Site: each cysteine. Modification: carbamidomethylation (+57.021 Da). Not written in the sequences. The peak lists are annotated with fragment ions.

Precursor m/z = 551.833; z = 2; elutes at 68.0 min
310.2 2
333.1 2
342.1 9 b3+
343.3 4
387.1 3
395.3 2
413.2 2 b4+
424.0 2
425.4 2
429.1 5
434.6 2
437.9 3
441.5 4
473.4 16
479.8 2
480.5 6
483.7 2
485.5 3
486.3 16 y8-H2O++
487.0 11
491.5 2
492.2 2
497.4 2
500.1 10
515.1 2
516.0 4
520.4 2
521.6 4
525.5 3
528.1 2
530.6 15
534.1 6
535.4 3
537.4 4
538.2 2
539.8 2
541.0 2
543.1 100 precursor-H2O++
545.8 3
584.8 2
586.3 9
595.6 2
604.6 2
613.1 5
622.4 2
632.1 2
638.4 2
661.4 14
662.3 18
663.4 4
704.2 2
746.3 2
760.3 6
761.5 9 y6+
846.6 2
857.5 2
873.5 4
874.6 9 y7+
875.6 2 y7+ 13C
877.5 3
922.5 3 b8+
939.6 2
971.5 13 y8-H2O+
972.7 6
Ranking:
1. LDLAVFK[+6.0201]ER[+6.0201] (85%)
2. other (15%)
Mods: a heavy SILAC label on K7 and a heavy SILAC label on R9
Calculated mass: 1101.6585 Da
Explained intensity: 41%
Backbone bonds with an ion: 4 of 8
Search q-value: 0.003
Protein match: Isoform 3 of 2-oxoglutarate dehydrogenase complex component E1 (Ogdh, Q60597-3)
Location: 172-180
Neutral mass: 1101.651 Da
Order taken from the database: L1-D2, V5-E8

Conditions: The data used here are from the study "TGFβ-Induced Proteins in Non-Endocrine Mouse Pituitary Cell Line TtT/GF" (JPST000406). Species sampled: Mus musculus. Sample conditions: strain: TtT/GF; material: cultured cells; silac mix: vehicle (light) and TGFβ (heavy); fraction: fraction 18. The protein sample was treated with trypsin for digestion. Tandem mass spectra were obtained on LTQ Orbitrap. Fragment masses are of low resolution, good to about 0.5 m/z.